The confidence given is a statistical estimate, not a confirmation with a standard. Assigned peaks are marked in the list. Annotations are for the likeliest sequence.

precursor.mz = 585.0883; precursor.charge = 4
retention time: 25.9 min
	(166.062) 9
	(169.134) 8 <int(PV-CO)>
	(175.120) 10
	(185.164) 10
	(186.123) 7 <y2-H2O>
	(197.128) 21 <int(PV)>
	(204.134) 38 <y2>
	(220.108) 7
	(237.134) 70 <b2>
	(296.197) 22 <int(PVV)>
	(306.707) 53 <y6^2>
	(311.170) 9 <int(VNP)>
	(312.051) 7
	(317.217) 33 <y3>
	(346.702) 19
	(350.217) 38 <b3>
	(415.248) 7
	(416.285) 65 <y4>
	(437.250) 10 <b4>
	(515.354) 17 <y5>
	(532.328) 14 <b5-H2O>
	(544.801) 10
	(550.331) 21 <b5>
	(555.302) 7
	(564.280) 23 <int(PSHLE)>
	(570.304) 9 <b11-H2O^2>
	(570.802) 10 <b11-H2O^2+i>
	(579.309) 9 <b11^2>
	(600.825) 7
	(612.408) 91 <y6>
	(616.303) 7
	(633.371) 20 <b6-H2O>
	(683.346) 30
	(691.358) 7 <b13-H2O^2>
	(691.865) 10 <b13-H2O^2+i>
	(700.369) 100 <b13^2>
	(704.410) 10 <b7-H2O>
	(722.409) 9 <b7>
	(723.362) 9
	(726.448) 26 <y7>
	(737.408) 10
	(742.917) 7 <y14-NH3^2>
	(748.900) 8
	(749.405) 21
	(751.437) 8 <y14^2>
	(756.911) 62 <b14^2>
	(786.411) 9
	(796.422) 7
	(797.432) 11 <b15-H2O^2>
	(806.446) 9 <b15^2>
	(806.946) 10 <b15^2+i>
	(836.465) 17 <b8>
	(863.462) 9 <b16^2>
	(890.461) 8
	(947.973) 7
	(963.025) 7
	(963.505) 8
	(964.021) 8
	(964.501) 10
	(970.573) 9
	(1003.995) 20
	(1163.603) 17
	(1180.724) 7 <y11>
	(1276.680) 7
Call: VHLSLTANPSHLEIVNPVVIGK (0.99)
Modifications: none; Elemental formula: C106H177N29O30; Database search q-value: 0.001; From protein: 2-oxoglutarate dehydrogenase E1 component (sucA, A0A0H3C4B5); Position in protein: 348-369

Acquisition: In terms of species, the sample is from Caulobacter vibrioides NA1000. Experimental condition: strain: NA1000; material: cells; genotype: wild type; time: exponential phase; medium: PYE; extract: SCX fraction, IMAC phosphopeptide enrichment. Enzymatic digestion was performed using trypsin. For these measurements the instrument was Q Exactive and fragmentation was done by HCD.